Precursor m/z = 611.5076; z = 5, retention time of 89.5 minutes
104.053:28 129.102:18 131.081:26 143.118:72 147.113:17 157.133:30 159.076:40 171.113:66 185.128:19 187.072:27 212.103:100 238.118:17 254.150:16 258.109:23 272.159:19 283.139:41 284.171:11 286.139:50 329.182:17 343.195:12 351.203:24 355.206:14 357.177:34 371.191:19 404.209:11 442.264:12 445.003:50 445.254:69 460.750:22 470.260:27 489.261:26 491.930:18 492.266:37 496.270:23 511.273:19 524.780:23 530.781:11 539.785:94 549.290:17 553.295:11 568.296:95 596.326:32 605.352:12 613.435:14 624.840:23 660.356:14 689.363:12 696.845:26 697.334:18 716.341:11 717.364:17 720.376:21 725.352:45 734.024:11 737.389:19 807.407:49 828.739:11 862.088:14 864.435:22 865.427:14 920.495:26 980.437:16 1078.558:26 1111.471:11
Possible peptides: {"VADALTNAVAH[Carbamidomethyl]VDDMPNALSALSDLHAHK": 0.55, "VADALTNAVAHVD[Carbamidomethyl]DMPNALSALSDLHAHK": 0.10, "VADALTNAVAHVDD[Carbamidomethyl]MPNALSALSDLHAHK": 0.10}
The fragments leave the site open.
Marked peaks, taking the likeliest candidate: imm M (104.05) | y1-H2O (129.10) | int. SA-CO (131.08) | a2 (143.12) | y1 (147.11) | int. AL-CO (157.13) | int. SA (159.08) | b2 (171.11) | int. AL (185.13) | int. AD (187.07) | int. PN (212.10) | int. ALS-H2O (254.15) | int. ADA (258.11) | int. ALS (272.16) | int. PNA (283.14) | y2 (284.17) | b3 (286.14) | a4 (329.18) | int. ALSA (343.20) | y3 (355.21) | b4 (357.18) | int. ADAL (371.19) | y7^2+ (404.21) | a5 (442.26) | y8^2+ (460.75) | b5 (470.26) | y14^3+ (491.93) | y4 (492.27) | y9^2+ (496.27) | y10-H2O^2+ (530.78) | y10^2+ (539.79) | b6-H2O (553.30) | y11^2+ (596.33) | y5 (605.35) | b14-H2O^2+ (716.34) | y6 (720.38) | b14^2+ (725.35) | y14^2+ (737.39) | y7 (807.41) | y24^3+ (862.09) | y8 (920.50) | y10 (1078.56)

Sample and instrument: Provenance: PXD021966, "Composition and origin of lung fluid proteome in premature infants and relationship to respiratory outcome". Sample origin: Homo sapiens. Sample details: material: blood plasma; clinical group: intubated premature infant with lung injury. The sample was digested using trypsin. Instrument: Q Exactive, HCD.